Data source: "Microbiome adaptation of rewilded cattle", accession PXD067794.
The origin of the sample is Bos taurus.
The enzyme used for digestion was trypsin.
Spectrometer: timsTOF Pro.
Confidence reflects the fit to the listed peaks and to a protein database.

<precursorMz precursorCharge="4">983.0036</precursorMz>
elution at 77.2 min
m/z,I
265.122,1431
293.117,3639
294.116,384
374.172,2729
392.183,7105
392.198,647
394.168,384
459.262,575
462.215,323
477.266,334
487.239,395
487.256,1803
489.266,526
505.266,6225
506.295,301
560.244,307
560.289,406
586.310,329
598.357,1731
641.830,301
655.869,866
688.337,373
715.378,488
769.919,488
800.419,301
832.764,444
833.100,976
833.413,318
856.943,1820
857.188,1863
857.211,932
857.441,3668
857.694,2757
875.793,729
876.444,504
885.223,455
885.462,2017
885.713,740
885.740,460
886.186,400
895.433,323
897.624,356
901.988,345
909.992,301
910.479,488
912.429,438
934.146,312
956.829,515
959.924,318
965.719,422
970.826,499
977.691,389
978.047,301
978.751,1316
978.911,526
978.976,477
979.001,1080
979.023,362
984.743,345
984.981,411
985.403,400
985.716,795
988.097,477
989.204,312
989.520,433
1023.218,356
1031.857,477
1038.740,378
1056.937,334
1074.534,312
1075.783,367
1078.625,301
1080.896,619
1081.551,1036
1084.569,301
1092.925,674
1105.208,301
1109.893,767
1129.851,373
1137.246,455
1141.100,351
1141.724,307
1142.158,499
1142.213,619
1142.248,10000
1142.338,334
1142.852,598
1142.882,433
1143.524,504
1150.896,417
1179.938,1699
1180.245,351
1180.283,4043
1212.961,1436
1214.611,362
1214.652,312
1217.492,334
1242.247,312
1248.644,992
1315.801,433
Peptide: EYVLPSFEVQLEPEEKFYYIDDPDGLKVNIIAR - 0.90
PTMs: none; Molecular formula: C183H274N40O56; Backbone bonds with an ion: 9 of 32; Protein match: Complement C3 (C3, Q2UVX4); Organism: Bos taurus; Order not shown by the fragments: E1-Y2, E8-Y19, I20-D21, P23-R33
Ions assigned: {"y29+++": 1142.25, "b3": 392.18, "b4": 505.27, "y30+++ M+1": 1180.28, "b2": 293.12, "b3-H2O": 374.17, "b4-H2O": 487.26, "y11++": 598.36, "y30+++": 1179.94, "y31+++": 1212.96, "a2": 265.12, "precursor-NH3++++": 978.75, "precursor-NH3++++ M+1": 979.00, "y12++": 655.87, "y28+++": 1109.89, "y27+++": 1080.90, "y14++": 769.92, "y26+++": 1031.86, "a4": 477.27}